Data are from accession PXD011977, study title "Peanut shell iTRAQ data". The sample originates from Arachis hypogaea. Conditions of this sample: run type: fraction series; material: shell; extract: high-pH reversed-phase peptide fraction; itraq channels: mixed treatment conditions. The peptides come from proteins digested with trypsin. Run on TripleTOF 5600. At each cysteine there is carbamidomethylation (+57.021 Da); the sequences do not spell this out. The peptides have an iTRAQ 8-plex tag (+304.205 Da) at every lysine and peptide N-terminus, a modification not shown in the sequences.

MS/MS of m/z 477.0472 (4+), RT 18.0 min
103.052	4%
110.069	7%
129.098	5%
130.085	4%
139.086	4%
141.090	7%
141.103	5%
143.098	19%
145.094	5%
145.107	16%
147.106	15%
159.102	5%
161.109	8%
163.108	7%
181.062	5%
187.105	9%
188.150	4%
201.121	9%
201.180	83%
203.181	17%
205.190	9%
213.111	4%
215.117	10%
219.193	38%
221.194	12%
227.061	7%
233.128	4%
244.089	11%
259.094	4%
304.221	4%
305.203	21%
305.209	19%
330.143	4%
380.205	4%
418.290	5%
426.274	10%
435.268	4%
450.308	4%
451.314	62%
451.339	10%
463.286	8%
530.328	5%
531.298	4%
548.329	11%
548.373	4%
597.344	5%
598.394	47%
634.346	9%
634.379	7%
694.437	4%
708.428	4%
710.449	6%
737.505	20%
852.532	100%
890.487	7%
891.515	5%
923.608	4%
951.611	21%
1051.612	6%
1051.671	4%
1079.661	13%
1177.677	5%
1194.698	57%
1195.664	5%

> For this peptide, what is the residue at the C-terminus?
Lysine [K].

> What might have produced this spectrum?
KDVQDIFK
Est. probability: 99%

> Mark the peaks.
852.532 -> b2 | 451.314 -> y1 | 1194.698 -> b5 | 598.394 -> y2 | 951.611 -> b3 | 737.505 -> b1 | 305.209 -> whole tag | 1079.661 -> b4 | 1177.677 -> b5-NH3 | 923.608 -> a3 | 1051.671 -> a4 | 694.437 -> y3-NH3

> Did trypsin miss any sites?
1 left uncut: after K1.

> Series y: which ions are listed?
y1 and y2.